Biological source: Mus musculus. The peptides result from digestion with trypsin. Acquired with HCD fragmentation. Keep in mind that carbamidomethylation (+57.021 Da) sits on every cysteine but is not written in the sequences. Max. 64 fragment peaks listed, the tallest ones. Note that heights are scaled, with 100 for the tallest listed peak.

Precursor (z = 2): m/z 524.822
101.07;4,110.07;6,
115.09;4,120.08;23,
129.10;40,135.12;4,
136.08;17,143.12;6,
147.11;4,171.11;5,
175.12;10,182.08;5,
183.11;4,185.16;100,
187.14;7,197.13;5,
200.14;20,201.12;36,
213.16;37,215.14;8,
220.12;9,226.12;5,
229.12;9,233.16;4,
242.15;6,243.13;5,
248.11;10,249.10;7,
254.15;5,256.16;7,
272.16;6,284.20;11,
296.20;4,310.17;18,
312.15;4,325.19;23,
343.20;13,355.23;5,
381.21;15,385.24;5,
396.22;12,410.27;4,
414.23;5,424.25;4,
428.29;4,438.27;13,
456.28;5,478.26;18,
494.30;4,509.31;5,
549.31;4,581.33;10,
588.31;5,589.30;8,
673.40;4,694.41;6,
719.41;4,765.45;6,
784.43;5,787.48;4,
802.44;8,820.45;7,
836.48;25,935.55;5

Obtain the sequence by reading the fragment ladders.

With a charge of 2+, the precursor at m/z 524.822 amounts to 1047.629 Da as a neutral molecule.

y ladder, starting at 19.018 for water plus a proton, read from the C-terminus:
y1 182.08: +163.06 = Y
y2 310.17: +128.09 = K
y3 381.21: +71.04 = A
y4 494.30: +113.09 = L/I
y5 581.33: +87.03 = S
y6 694.41: +113.08 = L/I
y7 765.45: +71.04 = A
y8 836.48: +71.03 = A
y9 935.55: +99.07 = V
Delta mass, final y ion to intact peptide (MH+): 113.09 = L/I

b series, N-terminal residue first, counted from a proton (1.007):
b2 213.16: +212.15 = a gap, perhaps L/I + V
b3 284.20: +71.04 = A
b4 355.23: +71.03 = A

The peptide matched here is IVAALSIAKY; its mass is calculated as 1047.633 Da. These steps cannot tell L from I.

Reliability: high
Annotation:
136.08,imm Y
182.08,y1
185.16,a2
213.16,b2
242.15,int. VAA
254.15,int. ALS-H2O
256.16,int. AAL
272.16,int. ALS
284.20,b3
310.17,y2
343.20,int. AALS
355.23,b4
381.21,y3
385.24,int. ALSI
494.30,y4
581.33,y5
694.41,y6
765.45,y7
836.48,y8
935.55,y9